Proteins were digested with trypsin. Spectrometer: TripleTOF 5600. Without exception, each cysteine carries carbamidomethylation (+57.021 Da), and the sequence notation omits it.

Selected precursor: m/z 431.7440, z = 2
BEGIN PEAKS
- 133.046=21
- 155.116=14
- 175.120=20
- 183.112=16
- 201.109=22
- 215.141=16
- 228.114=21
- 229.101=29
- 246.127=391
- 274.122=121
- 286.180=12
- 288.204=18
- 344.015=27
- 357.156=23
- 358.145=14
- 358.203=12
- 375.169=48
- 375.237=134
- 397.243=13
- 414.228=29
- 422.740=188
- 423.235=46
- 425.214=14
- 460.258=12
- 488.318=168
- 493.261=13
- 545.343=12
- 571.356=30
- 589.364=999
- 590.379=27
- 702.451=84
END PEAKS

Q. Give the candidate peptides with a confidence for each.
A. CLTLSIR
Posterior probability: 0.98

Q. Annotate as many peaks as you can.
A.
y1+ +R 175.120
y2+ +I 288.204
y3+ +S 375.237
y4+ +L 488.318
y5+ +T 589.364
y6+ +L 702.451
b2+ +CL 274.122
b3+ +T 375.169
y3-NH3+ 358.203
y5-H2O+ 571.356
y5-H2O++ 286.180
b3-H2O+ 357.156
a1+ 133.046
a2+ 246.127
prec-H2O++ 422.740
prec-NH3++ 423.235
int(LT) 215.141

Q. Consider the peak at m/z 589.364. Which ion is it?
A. Ion: y5+. m/z: 589.364. Corresponds to the last 5 residues (TLSIR), charge 1+.

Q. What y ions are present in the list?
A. y1, y2, y3, y4, y5 and y6.

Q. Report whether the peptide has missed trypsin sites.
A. Zero missed sites.

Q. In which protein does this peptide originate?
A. UPAR/Ly6 domain-containing protein (A0A8D2C2K2), residues 52 to 58 (shared; other genes: 4).